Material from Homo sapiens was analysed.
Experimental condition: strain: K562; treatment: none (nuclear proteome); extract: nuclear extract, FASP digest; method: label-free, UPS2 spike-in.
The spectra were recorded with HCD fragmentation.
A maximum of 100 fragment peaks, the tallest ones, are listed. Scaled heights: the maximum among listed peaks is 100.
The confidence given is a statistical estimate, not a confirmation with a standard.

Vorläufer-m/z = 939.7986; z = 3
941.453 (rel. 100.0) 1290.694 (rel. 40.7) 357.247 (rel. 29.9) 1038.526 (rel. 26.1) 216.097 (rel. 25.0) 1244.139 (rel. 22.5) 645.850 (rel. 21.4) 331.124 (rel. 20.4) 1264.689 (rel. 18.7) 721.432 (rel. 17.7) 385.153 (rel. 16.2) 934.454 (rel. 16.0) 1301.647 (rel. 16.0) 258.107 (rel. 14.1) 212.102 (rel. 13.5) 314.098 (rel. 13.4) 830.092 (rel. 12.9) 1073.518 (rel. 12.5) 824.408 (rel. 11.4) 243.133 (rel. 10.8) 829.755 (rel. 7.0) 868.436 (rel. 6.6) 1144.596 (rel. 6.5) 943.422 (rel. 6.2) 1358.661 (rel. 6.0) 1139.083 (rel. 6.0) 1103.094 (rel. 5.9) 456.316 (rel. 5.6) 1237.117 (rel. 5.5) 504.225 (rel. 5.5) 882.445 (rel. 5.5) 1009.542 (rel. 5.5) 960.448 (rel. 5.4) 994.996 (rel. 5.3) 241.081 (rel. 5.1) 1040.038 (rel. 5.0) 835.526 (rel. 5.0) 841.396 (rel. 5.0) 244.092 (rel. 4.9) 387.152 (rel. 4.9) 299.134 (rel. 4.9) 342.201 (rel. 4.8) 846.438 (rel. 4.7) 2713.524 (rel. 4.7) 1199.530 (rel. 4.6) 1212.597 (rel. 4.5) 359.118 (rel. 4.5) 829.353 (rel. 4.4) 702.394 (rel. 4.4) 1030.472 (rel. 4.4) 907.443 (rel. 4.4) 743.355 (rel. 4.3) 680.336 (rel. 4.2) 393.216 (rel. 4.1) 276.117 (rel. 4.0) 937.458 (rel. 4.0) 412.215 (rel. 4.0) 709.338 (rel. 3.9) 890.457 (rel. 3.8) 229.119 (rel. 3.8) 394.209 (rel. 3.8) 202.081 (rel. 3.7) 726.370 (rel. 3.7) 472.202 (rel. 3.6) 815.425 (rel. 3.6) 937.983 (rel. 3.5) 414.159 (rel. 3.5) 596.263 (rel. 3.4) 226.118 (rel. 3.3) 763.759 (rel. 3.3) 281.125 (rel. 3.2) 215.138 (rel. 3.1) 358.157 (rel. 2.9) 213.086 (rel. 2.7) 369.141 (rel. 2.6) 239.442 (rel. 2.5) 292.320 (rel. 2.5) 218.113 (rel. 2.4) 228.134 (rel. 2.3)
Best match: SQDPNSLSNLDQDLPNNMIHQVPIK
Match probability: 90%
Monoisotopic mass: 2816.3763 Da; Precursor error: -0.8 ppm; Intensity explained: 41%; Organism: Homo sapiens; Neutral mass: 2816.374 Da; Residues whose order the peaks leave open: S1-Q2, P4-L7, S8-N9, L10-D13, P15-I19, H20-Q21, P23-K25
Fragment ions: [(216.097, "b(2)"), (281.125, "int PNS-H2O"), (299.134, "int PNS"), (314.098, "b(3)-NH3"), (331.124, "b(3)"), (357.247, "y(3)"), (359.118, "int DQD"), (412.215, "int PNSL"), (414.159, "int DPNS"), (456.316, "y(4)"), (472.202, "int LDQD"), (645.850, "y(11)++"), (702.394, "y(12)++"), (721.432, "y(6)"), (815.425, "y(14)-NH3++"), (829.755, "y(22)+++"), (830.092, "y(22)+++ iso1"), (937.983, "y(16)++"), (1038.526, "y(18)++"), (1244.139, "y(22)++"), (1290.694, "y(11)"), (1301.647, "y(23)++")]